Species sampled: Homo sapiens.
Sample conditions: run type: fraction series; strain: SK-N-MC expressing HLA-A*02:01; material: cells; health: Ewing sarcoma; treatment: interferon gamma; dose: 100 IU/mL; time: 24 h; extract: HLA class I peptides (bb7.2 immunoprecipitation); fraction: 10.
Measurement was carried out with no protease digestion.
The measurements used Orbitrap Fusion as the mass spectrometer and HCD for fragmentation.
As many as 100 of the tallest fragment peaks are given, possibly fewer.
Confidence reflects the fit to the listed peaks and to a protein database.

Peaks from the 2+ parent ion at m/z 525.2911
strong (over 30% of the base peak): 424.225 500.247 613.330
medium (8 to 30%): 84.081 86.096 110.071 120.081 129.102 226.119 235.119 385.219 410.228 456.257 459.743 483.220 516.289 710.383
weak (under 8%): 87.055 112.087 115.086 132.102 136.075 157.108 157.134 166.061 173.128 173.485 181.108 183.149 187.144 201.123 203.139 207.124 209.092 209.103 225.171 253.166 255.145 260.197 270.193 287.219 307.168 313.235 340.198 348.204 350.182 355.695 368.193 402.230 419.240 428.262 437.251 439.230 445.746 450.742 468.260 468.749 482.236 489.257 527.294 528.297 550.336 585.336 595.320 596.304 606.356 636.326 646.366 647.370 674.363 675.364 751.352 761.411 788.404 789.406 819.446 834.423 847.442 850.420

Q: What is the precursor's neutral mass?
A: M = (m/z − 1.00728) × 2 = 1048.568 Da.

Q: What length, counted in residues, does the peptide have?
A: 9 amino acid residues.

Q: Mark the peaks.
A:
mz,ion
132.102,y1+ +L
203.139,y2+ +A
340.198,y3+ +H
437.251,y4+ +P
550.336,y5+ +L
270.193,b2+ +RL
385.219,b3+ +D
500.247,b4+ +D
613.330,b5+ +L
307.168,b5++
710.383,b6+ +P
355.695,b6++
847.442,b7+ +H
424.225,b7++
459.743,b8++ +A
419.240,y4-H2O+
253.166,b2-NH3+
368.193,b3-NH3+
482.236,b4-H2O+
483.220,b4-NH3+
595.320,b5-H2O+
596.304,b5-NH3+
450.742,b8-H2O++
585.336,a5+
819.446,a7+
516.289,precursor-H2O++
181.108,int. HA-CO
207.124,int. PH-CO
209.103,int. HA
235.119,int. PH
348.204,int. LPH
86.096,immonium L/I
110.071,immonium H
112.087,immonium R-NH3

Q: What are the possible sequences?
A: RLDDLPHAL, 99%